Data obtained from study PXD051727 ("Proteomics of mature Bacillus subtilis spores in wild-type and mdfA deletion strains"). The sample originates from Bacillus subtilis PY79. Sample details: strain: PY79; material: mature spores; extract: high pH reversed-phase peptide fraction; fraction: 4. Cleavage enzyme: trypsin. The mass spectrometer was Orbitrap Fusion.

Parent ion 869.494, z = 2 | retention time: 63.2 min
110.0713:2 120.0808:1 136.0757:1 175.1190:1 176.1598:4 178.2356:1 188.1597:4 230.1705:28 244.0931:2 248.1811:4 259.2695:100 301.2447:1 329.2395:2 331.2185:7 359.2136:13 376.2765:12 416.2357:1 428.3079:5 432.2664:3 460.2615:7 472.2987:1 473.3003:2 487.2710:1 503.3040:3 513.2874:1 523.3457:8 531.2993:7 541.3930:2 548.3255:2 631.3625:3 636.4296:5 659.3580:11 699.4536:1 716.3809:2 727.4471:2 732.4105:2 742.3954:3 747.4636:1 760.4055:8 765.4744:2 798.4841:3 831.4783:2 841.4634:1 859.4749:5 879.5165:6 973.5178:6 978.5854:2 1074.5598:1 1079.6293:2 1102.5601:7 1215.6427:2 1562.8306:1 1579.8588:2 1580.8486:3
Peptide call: (tmt)-ETAQTVNELFK(tmt) - 99%
Modifications: a TMT 6/10/11-plex tag on the N-terminus and a TMT 6/10/11-plex tag on K11; Formula: C72[13C]8H130N16[15N]2O24; Calculated mass: 1736.9714 Da; Intensity explained: 52%; Cleavages seen: 10 of 10; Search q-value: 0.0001; Protein: Uncharacterized protein YqfT (yqfT, P54477); Protein positions: 70-80; Taxon: Bacillus subtilis; Residues whose order the peaks leave open: none
Peak annotations: 230.1705 = intact tag; 359.2136 = b1; 376.2765 = y1; 659.3580 = b4; 760.4055 = b5; 523.3457 = y2; 1102.5601 = b8; 531.2993 = b3; 460.2615 = b2; 331.2185 = a1; 973.5178 = b7; 879.5165 = y5; 636.4296 = y3; 859.4749 = b6; 742.3954 = b5-H2O; 631.3625 = a4; 432.2664 = a2; 503.3040 = a3; 765.4744 = y4; 732.4105 = a5; 1215.6427 = b9; 1079.6293 = y7; 244.0931 = NE internal; 978.5854 = y6; 831.4783 = a6; 120.0808 = immonium F; 1074.5598 = a8; 841.4634 = b6-H2O; 747.4636 = y4-H2O; 513.2874 = b3-H2O